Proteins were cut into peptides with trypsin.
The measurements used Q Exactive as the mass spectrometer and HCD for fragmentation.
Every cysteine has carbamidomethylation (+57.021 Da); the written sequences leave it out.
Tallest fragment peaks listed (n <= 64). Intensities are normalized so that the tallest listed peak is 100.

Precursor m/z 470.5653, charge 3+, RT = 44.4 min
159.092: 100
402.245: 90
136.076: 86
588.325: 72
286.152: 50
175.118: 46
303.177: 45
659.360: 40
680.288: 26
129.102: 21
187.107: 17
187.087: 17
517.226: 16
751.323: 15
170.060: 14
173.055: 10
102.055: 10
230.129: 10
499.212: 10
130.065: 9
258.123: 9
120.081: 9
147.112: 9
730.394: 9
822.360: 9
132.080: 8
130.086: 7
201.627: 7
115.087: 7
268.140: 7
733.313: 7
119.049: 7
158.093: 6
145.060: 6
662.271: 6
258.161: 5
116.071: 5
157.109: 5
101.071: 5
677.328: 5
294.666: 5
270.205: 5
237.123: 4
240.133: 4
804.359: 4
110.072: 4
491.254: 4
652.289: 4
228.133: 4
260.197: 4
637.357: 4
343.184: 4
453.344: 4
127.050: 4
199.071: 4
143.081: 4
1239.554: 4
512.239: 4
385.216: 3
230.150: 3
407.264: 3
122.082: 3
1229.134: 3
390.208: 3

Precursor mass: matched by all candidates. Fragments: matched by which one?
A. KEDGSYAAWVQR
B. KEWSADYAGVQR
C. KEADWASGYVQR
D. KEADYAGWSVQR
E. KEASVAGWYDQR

Choose A, KEDGSYAAWVQR. The counts of b and y ions that match are 13 for A, 4 for B, 4 for C, 4 for D and 2 for E.

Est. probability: 99%
Marked peaks: immonium Q 101.071 | immonium E 102.055 | int(AA-CO) 115.087 | int(GS-H2O) 127.050 | immonium Y 136.076 | int(AA) 143.081 | int(GS) 145.060 | y_1-H2O 157.109 | y_1-NH3 158.093 | immonium W 159.092 | int(DG) 173.055 | y_1 175.118 | b_3(2+) 187.087 | y_3(2+) 201.627 | int(VQ) 228.133 | int(AW-CO) 230.129 | a_2 230.150 | b_2-H2O 240.133 | int(AW) 258.123 | y_2-NH3 286.152 | y_4(2+) 294.666 | y_2 303.177 | y_3-NH3 385.216 | y_3 402.245 | b_5-H2O 499.212 | b_5 517.226 | y_4 588.325 | a_6 652.289 | y_5 659.360 | b_6-H2O 662.271 | b_6 680.288 | y_6 730.394 | b_7-H2O 733.313 | b_7 751.323 | b_8-H2O 804.359 | b_8 822.360